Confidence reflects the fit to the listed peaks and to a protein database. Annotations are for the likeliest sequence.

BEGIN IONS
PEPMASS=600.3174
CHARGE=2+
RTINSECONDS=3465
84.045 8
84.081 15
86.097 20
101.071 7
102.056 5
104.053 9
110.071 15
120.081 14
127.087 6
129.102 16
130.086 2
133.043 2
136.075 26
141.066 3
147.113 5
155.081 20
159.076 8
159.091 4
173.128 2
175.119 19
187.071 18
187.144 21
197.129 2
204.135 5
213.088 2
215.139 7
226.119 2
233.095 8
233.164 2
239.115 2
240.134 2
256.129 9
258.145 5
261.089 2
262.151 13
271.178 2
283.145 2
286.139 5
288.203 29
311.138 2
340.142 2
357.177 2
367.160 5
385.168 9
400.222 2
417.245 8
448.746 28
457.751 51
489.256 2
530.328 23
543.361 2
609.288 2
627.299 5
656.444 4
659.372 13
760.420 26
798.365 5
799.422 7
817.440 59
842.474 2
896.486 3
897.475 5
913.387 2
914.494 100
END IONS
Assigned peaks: 84.045 [imm E-H2O], 86.097 [imm L/I], 102.056 [imm E], 127.087 [internal-PG-CO], 155.081 [internal-PG], 159.076 [a2], 175.119 [y1], 187.071 [b2], 197.129 [internal-VP], 256.129 [internal-PGT], 258.145 [a3], 271.178 [y2-NH3], 286.139 [b3], 288.203 [y2], 385.168 [internal-PGTE], 400.222 [y3-NH3], 417.245 [y3], 448.746 [y8-H2O²⁺], 457.751 [y8²⁺], 530.328 [y4], 627.299 [internal-PGTEIE], 659.372 [y5], 760.420 [y6], 817.440 [y7], 896.486 [y8-H2O], 897.475 [y8-NH3], 914.494 [y8]
Call: ADVPGTEIEIR
Probability: 99%
Could also be: none in contention
Formula: C51H86N14O19
Calculated mass: 1198.6194 Da
Matched intensity: 68%
Backbone bonds with an ion: 9 of 10
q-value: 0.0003
Precursor neutral mass: 1198.620 Da

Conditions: The biological source of the sample is Dreissena polymorpha. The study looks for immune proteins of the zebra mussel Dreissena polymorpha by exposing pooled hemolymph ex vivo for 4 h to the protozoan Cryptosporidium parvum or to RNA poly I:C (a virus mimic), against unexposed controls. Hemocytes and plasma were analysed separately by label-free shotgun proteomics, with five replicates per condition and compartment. Enzyme used for proteolysis: trypsin. Measured on Q Exactive HF.